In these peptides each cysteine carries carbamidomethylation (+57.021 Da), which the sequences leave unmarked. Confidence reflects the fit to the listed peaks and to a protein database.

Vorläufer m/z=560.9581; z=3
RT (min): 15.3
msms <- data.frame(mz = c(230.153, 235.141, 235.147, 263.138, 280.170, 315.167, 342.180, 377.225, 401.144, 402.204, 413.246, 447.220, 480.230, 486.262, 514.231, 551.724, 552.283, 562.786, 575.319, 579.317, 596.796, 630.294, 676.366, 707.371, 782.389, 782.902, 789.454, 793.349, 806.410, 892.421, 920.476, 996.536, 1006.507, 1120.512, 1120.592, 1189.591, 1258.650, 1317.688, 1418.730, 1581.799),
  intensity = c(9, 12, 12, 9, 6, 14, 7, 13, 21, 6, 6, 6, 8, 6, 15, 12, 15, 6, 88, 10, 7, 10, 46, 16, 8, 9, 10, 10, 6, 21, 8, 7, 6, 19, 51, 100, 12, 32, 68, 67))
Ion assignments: y11 at 1189.59 | y5 at 575.32 | y13 at 1418.73 | y14 at 1581.80 | y6 at 676.37 | y12 at 1317.69 | b8 at 892.42 | internal PGMDI at 514.23 | b6-17^2 at 315.17 | y3 at 377.23 | a2 at 235.15 | y7 at 789.45 | b2 at 263.14 | y14-18^2 at 782.39
Peptide: VYTKPGMDITPTVMK
ID confidence: firm, 99%
Alternative assignments: nothing close
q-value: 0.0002; Species: Akkermansia muciniphila; Order taken from the database: P5-D8, P11-T12, V13-K15

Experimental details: Organism of origin: Akkermansia muciniphila ATCC BAA-835. Cell pellets lysed in 8 M urea, reduced, FASP alkylation and trypsin digestion, C18 ZipTip desalting; nanoElute C18 (25 cm Aurora) separation on a timsTOF Pro in positive DDA-PASEF mode; spectral counting (NSAF) quantification. Conditions of this sample: strain: ATCC BAA-835; treatment: monoculture; medium: BHI base medium; material: cell pellet; time: 24 h. Protein cleavage by trypsin. Data were collected on timsTOF Pro.